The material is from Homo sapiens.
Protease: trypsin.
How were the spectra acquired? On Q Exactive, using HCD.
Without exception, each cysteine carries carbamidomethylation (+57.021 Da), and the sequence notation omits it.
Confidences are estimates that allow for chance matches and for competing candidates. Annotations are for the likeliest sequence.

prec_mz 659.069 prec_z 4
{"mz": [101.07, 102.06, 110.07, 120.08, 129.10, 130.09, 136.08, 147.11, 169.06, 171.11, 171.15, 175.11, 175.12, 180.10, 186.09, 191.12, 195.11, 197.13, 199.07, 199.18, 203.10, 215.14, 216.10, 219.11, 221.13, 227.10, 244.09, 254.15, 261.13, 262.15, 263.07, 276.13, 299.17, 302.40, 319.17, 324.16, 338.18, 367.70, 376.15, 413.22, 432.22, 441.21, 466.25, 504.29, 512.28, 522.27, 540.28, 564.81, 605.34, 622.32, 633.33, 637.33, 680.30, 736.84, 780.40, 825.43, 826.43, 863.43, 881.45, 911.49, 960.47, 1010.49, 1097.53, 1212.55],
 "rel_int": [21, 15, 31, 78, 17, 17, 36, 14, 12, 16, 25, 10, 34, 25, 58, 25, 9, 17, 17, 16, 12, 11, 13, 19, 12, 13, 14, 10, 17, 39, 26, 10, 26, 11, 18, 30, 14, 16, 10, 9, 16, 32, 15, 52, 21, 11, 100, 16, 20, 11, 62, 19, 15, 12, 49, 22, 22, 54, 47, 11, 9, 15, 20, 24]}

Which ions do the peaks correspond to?
immonium Q 101.07; immonium E 102.06; immonium H 110.07; immonium F 120.08; internal-LG 171.11; a2+ 175.11; y1+ 175.12; internal-GQ 186.09; internal-PP 195.11; internal-VP 197.13; b2+ 203.10; internal-PE 227.10; internal-IM[Oxidation] 261.13; y2+ 262.15; internal-M[Oxidation]D 263.07; internal-LGQ 299.17; b6++ 319.17; internal-PPE 324.16; internal-THV 338.18; b7++ 367.70; internal-IM[Oxidation]D 376.15; a4+ 413.22; b8++ 432.22; b4+ 441.21; y3+ 504.29; a5+ 512.28; b5-H2O+ 522.27; b5+ 540.28; internal-PPELGQ 622.32; y4+ 633.33; b6+ 637.33; y10++ 680.30; y11++ 736.84; y5+ 780.40; b8+ 863.43; y6+ 881.45; y7+ 1010.49; y8+ 1097.53; y9+ 1212.55

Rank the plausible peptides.
TTTHVPPELGQIM[Oxidation]DSETFEK[GG]SR
ID confidence: 0.99